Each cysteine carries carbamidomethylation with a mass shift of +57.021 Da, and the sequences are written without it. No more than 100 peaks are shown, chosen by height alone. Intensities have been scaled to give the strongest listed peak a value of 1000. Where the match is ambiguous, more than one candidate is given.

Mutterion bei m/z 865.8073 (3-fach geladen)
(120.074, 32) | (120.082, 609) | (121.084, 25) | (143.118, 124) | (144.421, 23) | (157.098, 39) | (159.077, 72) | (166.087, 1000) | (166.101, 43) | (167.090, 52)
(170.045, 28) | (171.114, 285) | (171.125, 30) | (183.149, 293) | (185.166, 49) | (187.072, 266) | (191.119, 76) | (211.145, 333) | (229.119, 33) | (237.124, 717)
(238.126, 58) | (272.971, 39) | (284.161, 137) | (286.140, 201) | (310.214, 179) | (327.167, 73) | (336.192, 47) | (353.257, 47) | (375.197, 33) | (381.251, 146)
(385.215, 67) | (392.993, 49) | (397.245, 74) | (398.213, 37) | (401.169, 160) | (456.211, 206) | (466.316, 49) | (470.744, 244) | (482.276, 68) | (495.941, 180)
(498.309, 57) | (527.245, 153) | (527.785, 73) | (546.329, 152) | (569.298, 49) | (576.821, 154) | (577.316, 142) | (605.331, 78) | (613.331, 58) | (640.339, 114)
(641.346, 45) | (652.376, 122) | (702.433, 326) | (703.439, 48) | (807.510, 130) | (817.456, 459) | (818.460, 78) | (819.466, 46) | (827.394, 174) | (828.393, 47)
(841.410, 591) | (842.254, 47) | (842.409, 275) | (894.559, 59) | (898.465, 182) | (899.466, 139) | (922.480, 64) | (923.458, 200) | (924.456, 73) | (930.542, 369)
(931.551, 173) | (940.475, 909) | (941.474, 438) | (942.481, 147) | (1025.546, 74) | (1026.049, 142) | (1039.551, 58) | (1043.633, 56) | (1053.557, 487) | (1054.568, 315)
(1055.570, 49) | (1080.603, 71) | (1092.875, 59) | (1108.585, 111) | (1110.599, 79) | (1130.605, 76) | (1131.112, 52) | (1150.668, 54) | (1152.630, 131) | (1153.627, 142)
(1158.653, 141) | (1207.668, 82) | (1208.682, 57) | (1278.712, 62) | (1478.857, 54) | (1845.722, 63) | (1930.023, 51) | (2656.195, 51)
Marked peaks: 120.082 (F immonium), 121.084 (F immonium M+1), 143.118 (int. VA-CO), 157.098 (int. VG), 159.077 (int. TG), 166.087 (y1), 167.090 (y1 M+1), 171.114 (int. VA), 183.149 (a2), 187.072 (int. GE), 211.145 (b2), 229.119 (int. EV), 237.124 (y2), 238.126 (y2 M+1), 286.140 (int. VGE), 310.214 (int. PIV), 327.167 (int. PTGA), 336.192 (y3), 381.251 (int. PIVA), 401.169 (int. GEVD), 456.211 (int. PTGAE), 466.316 (int. RPIV), 482.276 (int. LDRP), 527.245 (int. PTGAEA), 546.329 (y5), 569.298 (b6), 702.433 (y6), 703.439 (y6 M+1), 817.456 (y7), 818.460 (y7 M+1), 819.466 (y7 M+2), 841.410 (b9), 842.409 (b9 M+1), 923.458 (b10-NH3), 924.456 (b10-NH3 M+1), 930.542 (y8), 931.551 (y8 M+1), 940.475 (b10), 941.474 (b10 M+1), 942.481 (b10 M+2), 1025.546 (b20^2), 1026.049 (b20^2 M+1), 1043.633 (y9), 1053.557 (b11), 1054.568 (b11 M+1), 1055.570 (b11 M+2), 1130.605 (b22^2), 1131.112 (b22^2 M+1), 1152.630 (b12), 1153.627 (b12 M+1), 1158.653 (y10)
Proposed peptides:
1) IPTGAEASNVLVGEVDILDRPIVAF, 99%
Modifications: none | Elemental formula: C117H191N29O37 | Monoisotopic mass: 2594.3956 Da | Taxon: Homo sapiens | Observed mass: 2594.400 Da

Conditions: Organism: Homo sapiens. The technique used to fragment the peptides was HCD.